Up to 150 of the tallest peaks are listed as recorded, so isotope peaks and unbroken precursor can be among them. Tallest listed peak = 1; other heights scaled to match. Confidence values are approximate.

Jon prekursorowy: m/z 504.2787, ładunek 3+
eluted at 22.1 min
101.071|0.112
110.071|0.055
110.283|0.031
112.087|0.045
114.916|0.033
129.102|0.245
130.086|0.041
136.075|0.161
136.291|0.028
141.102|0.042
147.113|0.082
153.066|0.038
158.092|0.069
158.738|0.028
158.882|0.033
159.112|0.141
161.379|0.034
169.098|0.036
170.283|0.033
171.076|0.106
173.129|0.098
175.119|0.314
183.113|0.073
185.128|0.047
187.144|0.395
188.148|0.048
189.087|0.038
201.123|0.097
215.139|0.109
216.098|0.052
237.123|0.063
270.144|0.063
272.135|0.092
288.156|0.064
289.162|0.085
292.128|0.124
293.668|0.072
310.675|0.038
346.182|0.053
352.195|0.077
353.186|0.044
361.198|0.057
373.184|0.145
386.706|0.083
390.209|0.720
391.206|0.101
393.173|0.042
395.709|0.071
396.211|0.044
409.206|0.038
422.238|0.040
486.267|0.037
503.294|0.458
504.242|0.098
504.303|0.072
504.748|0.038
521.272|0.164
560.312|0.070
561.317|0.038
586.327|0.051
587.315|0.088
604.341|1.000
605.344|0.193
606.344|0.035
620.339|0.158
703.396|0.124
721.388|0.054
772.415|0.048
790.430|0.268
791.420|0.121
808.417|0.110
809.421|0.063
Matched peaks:
175.119 → y1 +R
289.162 → y2 +N
390.209 → y3 +T
604.341 → y5 +TI
521.272 → b4
620.339 → b5 +V
310.675 → b5 2+
721.388 → b6 +T
361.198 → b6 2+
808.417 → b7 +S
158.092 → y1-NH3
272.135 → y2-NH3
373.184 → y3-NH3
486.267 → y4-NH3
586.327 → y5-H2O
587.315 → y5-NH3
293.668 → y5-H2O 2+
352.195 → b6-H2O 2+
395.709 → b7-H2O 2+
171.076 → internal-TS-H2O
173.129 → internal-VT-CO
183.113 → internal-VT-H2O
187.144 → internal-TI-CO
189.087 → internal-TS
201.123 → internal-VT
215.139 → internal-TI
216.098 → internal-TN
270.144 → internal-VTS-H2O
288.156 → internal-VTS
292.128 → internal-YQ
101.071 → imm(Q)
112.087 → imm(R-NH3)
136.075 → imm(Y)
188.148 → internal-TI-CO isotope
396.211 → b7-H2O 2+ isotope
605.344 → y5 isotope
606.344 → y5 2nd isotope
809.421 → b7 isotope
Candidates, best first:
1) KTYQVTSVTITNR (secure, 99%)
Mods: none
Theoretical neutral mass: 1509.8151 Da
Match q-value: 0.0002
Source protein: Uncharacterized protein isoform X1 (LOC106605344, A0A1S3RWS0)
Species: Salmo salar
Neutral mass: 1509.814 Da
Stretches of unproven order: K1-Q4, T9-I10

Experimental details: Organism(s): Salmo salar. Proteolysis: trypsin. The mass spectrometer used was Q Exactive, with HCD as the fragmentation method.